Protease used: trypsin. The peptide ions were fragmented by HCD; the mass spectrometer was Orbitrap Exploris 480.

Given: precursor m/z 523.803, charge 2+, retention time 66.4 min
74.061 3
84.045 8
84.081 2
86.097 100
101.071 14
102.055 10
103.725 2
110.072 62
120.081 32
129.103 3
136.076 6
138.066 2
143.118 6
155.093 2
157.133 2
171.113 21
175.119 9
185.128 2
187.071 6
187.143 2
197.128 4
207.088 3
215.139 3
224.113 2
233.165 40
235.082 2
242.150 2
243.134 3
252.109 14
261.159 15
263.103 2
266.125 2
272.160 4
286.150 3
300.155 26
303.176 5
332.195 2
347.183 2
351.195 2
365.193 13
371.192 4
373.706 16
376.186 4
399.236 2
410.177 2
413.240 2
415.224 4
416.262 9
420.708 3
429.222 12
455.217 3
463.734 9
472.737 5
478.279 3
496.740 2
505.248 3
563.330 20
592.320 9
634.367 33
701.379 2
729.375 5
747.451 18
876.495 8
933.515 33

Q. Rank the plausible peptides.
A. {"IGELAFLQR": "99%"}

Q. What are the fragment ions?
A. 84.045 [imm. E-H2O]; 86.097 [imm. L/I]; 101.071 [imm. Q]; 102.055 [imm. E]; 120.081 [imm. F]; 143.118 [a2]; 157.133 [internal LA-CO]; 171.113 [b2]; 175.119 [y1]; 185.128 [internal LA]; 187.071 [internal GE]; 215.139 [internal EL-CO]; 233.165 [internal FL-CO]; 242.150 [internal LQ]; 243.134 [internal EL]; 261.159 [internal FL]; 272.160 [a3]; 286.150 [y2-NH3]; 300.155 [b3]; 303.176 [y2]; 332.195 [internal LAF]; 371.192 [internal GELA]; 399.236 [y3-NH3]; 413.240 [b4]; 416.262 [y3]; 563.330 [y4]; 634.367 [y5]; 747.451 [y6]; 876.495 [y7]; 933.515 [y8]

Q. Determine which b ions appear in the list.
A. b2, b3 and b4.